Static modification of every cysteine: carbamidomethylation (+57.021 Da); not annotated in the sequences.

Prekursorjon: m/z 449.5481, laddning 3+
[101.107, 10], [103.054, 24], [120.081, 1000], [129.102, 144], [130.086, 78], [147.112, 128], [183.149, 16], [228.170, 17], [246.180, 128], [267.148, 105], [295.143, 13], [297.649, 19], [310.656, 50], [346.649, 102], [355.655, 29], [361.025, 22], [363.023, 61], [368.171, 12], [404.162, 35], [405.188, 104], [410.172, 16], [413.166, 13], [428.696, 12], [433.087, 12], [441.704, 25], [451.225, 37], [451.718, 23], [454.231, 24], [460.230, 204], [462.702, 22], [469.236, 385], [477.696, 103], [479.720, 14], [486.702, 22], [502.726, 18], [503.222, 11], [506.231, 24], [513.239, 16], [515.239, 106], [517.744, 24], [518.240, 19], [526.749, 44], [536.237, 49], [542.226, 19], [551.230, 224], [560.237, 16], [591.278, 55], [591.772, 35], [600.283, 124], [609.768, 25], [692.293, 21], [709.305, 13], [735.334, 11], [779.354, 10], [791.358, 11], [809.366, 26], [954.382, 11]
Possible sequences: {"FFDPLSLAGDVK, carrying a calcium ion in place of two protons (+37.947 Da) at an undetermined site": 0.40}
Neutral mass: 1345.622 Da
Annotation: 101.107 = K immonium; 120.081 = F immonium; 129.102 = y1-H2O; 130.086 = y1-NH3; 147.112 = y1; 228.170 = y2-H2O; 246.180 = y2; 267.148 = a2; 295.143 = b2; 355.655 = y7-NH3²⁺; 410.172 = b3; 460.230 = y9-H2O²⁺; 469.236 = y9²⁺; 517.744 = y10-H2O²⁺; 518.240 = y10-NH3²⁺; 526.749 = y10²⁺; 591.278 = y11-H2O²⁺; 591.772 = y11-NH3²⁺; 600.283 = y11²⁺

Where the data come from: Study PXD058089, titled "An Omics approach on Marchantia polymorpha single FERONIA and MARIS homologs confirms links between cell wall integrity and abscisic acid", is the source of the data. The sample was prepared from Marchantia polymorpha. Conditions of this sample: run type: fraction series; material: thallus with rhizoids; pooled conditions: Tak-1, Tak-2, Mpfer-1, Mpmri-1; extract: strong cation exchange fractionation; fraction: SCX fraction 7. The peptides result from digestion with trypsin. The spectra come from Q Exactive Plus, and fragmentation was by HCD.